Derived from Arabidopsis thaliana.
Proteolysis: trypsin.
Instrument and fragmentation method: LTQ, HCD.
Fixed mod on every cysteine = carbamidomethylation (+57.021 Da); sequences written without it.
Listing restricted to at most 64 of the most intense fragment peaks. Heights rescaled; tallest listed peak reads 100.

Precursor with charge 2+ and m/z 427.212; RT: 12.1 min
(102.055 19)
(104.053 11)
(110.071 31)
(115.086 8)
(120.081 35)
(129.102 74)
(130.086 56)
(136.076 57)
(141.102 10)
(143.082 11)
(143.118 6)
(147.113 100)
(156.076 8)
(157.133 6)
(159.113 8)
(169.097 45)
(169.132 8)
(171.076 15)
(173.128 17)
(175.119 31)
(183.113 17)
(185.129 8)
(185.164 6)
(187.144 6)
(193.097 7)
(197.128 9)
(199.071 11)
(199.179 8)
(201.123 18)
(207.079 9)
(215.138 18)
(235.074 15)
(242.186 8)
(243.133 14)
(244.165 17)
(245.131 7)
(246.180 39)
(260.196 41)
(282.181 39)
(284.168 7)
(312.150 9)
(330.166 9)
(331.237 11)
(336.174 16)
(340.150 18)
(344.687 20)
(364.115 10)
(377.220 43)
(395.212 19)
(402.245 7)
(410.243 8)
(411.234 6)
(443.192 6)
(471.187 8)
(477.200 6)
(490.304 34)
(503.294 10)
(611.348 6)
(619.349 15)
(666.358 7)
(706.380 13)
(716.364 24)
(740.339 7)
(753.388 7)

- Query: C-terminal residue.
  Lysine (K)

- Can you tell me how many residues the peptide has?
  7 residues.

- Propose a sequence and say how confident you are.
  M[Oxidation]SEIMVK
Posterior probability: 99%
Alternative assignments: none

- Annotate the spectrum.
  102.055: immonium E, 104.053: immonium M, 129.102: y1-H2O+, 130.086: y1-NH3+, 147.113: y1+, 171.076: b2-CH4SO+, 207.079: a2+, 235.074: b2+, 246.180: y2+, 330.166: SEI internal, 344.687: y6-H2O++, 364.115: b3+, 377.220: y3+, 395.212: parent-CH4SO++, 477.200: b4+, 490.304: y4+, 619.349: y5+, 706.380: y6+

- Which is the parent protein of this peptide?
  Small ribosomal subunit protein eS1y (RPS3AB, Q42262), residues 168 to 174; number of other genes with the same peptide: 1.

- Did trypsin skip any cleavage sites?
  None present.

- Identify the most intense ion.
  At m/z 147.113 the ion is y1+, which denotes the last residue (K), charge 1+.